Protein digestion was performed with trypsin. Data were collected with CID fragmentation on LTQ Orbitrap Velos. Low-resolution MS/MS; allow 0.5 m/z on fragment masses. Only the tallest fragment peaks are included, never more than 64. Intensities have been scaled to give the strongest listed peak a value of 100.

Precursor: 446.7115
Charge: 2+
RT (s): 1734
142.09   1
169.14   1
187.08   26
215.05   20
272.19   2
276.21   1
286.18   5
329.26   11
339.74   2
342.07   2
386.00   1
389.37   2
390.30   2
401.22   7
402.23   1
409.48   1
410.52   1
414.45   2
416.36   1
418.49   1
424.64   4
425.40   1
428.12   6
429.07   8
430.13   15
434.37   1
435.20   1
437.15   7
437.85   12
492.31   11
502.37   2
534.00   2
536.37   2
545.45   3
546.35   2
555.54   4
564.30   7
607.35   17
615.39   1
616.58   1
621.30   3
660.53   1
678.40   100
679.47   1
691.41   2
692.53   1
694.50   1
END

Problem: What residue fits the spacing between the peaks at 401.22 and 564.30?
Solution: The difference is 163.08, which corresponds to tyrosine (Y), residue mass 163.06.

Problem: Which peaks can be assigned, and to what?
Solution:
y6 678.40
a2 187.08
b2 215.05
y5 607.35
p-H2O(2+) 437.85
y3 329.26
y4 492.31
b5 564.30
b4 401.22
b3 286.18
b6 621.30
y2 272.19
y7(2+) 389.37
y6 isotope 679.47
b4 isotope 402.23

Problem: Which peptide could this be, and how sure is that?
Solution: DVADYGPR (near certain, 99%)

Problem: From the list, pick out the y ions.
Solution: y2, y3, y4, y5, y6 and y7.

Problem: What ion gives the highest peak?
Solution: The ion y6 gives the peak at m/z 678.40; it corresponds to the last 6 residues (ADYGPR), charge 1+.